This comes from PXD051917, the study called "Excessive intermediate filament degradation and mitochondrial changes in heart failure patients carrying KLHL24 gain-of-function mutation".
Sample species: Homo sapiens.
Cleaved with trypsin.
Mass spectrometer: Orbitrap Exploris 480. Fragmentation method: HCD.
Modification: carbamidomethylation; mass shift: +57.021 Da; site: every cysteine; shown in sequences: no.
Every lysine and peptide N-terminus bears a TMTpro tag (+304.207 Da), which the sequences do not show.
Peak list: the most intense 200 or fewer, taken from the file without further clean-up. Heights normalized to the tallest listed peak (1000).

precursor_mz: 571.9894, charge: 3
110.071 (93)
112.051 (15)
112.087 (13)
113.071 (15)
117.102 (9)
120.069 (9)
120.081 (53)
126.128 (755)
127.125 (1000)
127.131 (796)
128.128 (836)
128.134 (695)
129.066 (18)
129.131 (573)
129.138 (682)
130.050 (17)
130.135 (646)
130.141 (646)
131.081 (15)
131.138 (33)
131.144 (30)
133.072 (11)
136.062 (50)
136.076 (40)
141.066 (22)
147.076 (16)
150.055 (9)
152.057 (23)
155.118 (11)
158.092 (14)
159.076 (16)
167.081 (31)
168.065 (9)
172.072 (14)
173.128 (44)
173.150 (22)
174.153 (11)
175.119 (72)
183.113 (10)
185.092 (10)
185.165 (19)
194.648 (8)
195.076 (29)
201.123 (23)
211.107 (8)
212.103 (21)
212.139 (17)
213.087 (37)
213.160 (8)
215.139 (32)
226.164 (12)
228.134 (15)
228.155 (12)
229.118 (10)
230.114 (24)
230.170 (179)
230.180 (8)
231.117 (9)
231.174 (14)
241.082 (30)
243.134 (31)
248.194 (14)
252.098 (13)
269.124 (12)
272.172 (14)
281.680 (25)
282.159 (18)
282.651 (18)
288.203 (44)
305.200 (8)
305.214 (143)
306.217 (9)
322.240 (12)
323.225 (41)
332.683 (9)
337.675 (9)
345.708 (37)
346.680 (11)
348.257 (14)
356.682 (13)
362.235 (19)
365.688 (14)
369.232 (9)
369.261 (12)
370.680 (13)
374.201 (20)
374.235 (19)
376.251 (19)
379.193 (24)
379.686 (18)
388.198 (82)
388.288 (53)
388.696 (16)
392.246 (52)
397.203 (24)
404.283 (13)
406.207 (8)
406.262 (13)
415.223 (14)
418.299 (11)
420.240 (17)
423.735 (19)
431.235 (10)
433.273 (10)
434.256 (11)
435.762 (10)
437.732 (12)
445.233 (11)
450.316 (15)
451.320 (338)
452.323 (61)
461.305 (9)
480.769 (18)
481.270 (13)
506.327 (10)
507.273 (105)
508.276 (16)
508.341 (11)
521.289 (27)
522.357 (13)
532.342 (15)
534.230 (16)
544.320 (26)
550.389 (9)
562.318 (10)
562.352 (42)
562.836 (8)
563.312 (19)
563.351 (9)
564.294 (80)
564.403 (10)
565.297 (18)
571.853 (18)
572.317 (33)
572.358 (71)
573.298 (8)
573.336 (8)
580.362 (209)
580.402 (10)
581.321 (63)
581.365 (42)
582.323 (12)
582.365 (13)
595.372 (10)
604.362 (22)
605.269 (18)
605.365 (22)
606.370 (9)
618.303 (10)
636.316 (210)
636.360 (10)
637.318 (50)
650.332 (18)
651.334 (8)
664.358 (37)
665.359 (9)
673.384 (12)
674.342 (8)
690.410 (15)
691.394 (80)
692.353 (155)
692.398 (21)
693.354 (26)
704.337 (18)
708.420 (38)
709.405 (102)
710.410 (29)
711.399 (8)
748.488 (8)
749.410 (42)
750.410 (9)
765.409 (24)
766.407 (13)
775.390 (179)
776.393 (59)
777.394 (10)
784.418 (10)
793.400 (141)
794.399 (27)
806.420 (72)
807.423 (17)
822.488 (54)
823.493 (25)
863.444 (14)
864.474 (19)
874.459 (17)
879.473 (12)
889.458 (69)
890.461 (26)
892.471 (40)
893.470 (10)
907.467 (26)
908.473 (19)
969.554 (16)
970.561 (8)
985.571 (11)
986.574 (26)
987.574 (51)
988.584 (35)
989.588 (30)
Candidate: SN[Deamidated]GQTVIEEK
Assignment confidence: very high, 99%
Molecular formula: C61[13C]14H126N14[15N]4O26
Theoretical neutral mass: 1712.9442 Da
Mass error: +1.3 ppm
Bond coverage: 9 of 9
Neutral mass: 1712.946 Da
Residues the ladder does not order: none
Annotated peaks: 126.13 reporter, 127.13 reporter, 127.13 reporter, 128.13 reporter, 128.13 reporter, 129.13 reporter, 129.14 reporter, 130.14 reporter, 130.14 reporter, 131.14 reporter, 131.14 reporter, 226.16 y1^2+, 281.68 y2-H2O^2+, 305.21 tag ion, 306.22 tag ion isotope, 392.25 b1, 451.32 y1, 452.32 y1 isotope, 507.27 b2, 508.28 b2 isotope, 562.35 y2-H2O, 563.35 y2-H2O isotope, 564.29 b3, 565.30 b3 isotope, 580.36 y2, 581.37 y2 isotope, 582.37 y2 2nd isotope, 664.36 a4, 665.36 a4 isotope, 674.34 b4-H2O, 691.39 y3-H2O, 692.35 b4, 692.40 y3-H2O isotope, 693.35 b4 isotope, 709.41 y3, 710.41 y3 isotope, 765.41 a5, 766.41 a5 isotope, 775.39 b5-H2O, 776.39 b5-H2O isotope, 777.39 b5-H2O 2nd isotope, 793.40 b5, 794.40 b5 isotope, 822.49 y4, 823.49 y4 isotope, 864.47 a6, 874.46 b6-H2O, 892.47 b6, 893.47 b6 isotope